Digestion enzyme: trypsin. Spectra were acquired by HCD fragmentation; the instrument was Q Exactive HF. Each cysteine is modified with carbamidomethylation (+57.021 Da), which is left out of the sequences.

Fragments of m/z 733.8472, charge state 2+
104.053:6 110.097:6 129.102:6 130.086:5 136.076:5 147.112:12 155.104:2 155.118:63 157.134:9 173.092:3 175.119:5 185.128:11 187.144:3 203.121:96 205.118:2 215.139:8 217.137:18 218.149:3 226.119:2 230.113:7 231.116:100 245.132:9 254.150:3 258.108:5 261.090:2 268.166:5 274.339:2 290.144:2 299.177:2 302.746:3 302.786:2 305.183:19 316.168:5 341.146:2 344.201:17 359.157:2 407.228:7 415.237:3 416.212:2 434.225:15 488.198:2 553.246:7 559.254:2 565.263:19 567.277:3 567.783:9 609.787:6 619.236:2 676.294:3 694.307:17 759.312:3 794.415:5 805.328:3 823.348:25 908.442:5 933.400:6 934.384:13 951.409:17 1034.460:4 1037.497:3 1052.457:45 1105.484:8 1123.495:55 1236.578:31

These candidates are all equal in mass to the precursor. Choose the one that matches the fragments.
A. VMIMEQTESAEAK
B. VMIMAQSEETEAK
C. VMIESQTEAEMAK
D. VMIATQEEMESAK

D; VMIATQEEMESAK.

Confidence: 99%
Interpreted peaks:
ion	m/z
M immonium	104.05
y1-H2O+	129.10
y1-NH3+	130.09
y1+	147.11
IA-CO internal	157.13
AT internal	173.09
IA internal	185.13
a2+	203.12
MI-CO internal	217.14
y2+	218.15
TQ internal	230.11
b2+	231.12
MI internal	245.13
QE internal	258.11
EM internal	261.09
y3+	305.18
MIA internal	316.17
TQE-H2O internal	341.15
b3+	344.20
TQE internal	359.16
b4+	415.24
y4-H2O+	416.21
y4+	434.23
TQEE internal	488.20
y10-H2O++	553.25
y5+	565.26
y11-H2O++	609.79
y6-H2O+	676.29
y6+	694.31
y7+	823.35
y8-H2O+	933.40
y8-NH3+	934.38
y8+	951.41
y9+	1052.46
y10-H2O+	1105.48
y10+	1123.50
y11+	1236.58